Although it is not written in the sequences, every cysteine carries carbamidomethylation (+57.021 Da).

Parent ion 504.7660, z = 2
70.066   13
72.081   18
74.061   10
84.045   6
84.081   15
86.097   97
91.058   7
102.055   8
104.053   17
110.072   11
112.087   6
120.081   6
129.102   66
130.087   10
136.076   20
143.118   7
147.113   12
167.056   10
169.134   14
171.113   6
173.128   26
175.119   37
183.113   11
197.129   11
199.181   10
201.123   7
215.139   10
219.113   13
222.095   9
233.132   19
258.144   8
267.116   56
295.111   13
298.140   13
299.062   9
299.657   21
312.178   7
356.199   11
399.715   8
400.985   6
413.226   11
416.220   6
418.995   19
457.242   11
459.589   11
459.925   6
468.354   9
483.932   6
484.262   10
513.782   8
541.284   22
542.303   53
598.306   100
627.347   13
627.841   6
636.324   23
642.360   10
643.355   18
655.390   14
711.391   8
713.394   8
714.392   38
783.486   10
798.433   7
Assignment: [-17.0265]-QVSLGGATHR
Certainty: confident, 99%
Could also be: n/a
Calculated monoisotopic mass: 1007.5148 Da
Bonds covered: 8 of 9
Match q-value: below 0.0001
Protein: Probable transcriptional regulatory protein (FRAAL2159, Q0RNS8)
Precursor neutral mass: 1007.517 Da
Order not shown by the fragments: Q1-V2
Interpreted peaks: 72.081 imm(V), 74.061 imm(T), 84.045 a1, 86.097 imm(L/I), 110.072 imm(H), 112.087 imm(R-NH3), 175.119 y1, 183.113 a2, 258.144 internal SLG, 298.140 b3, 299.657 y6++, 312.178 y2, 356.199 y7++, 399.715 y8++, 413.226 y3, 484.262 y4, 541.284 y5, 598.306 y6, 711.391 y7

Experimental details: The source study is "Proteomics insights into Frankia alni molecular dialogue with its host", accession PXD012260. Species sampled: Frankia alni ACN14a. Cleaved with trypsin. MS/MS acquired on Q Exactive.